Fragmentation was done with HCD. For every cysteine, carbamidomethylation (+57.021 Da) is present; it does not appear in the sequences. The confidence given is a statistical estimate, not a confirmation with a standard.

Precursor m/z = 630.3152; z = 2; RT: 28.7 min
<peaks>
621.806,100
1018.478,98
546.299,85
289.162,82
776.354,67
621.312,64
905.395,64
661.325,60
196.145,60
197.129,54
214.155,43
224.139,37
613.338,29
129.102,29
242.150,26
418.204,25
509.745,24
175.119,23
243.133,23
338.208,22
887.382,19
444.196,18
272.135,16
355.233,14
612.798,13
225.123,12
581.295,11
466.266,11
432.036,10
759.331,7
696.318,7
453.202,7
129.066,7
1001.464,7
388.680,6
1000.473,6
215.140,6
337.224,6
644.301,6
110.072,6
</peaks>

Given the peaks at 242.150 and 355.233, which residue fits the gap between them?
Gap: 113.083 | Match: leucine or isoleucine (L/I) | Residue mass: 113.084

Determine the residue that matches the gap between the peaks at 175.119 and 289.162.
The spacing of 114.043 matches asparagine (N), whose residue mass is 114.043.

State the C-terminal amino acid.
The residue is arginine (R).

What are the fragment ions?
y1: 175.119
y2: 289.162
y3: 418.204
y4: 546.299
y5: 661.325
y6: 776.354
y6++: 388.680
y7: 905.395
y7++: 453.202
y8: 1018.478
y8++: 509.745
b2: 242.150
b3: 355.233
y2-NH3: 272.135
y5-NH3: 644.301
y6-NH3: 759.331
y7-H2O: 887.382
y7-H2O++: 444.196
y8-H2O: 1000.473
b2-H2O: 224.139
b2-NH3: 225.123
b3-H2O: 337.224
b3-NH3: 338.208
b4-H2O: 466.266
b5-H2O: 581.295
b6-H2O: 696.318
a2: 214.155
precursor-H2O++: 621.312
precursor-NH3++: 621.806
LE-CO internal: 215.140
LE internal: 243.133

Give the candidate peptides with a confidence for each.
QLLEDDKENR
Conf.: confident, 99%
Alternatives: n/a

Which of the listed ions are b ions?
b2 and b3.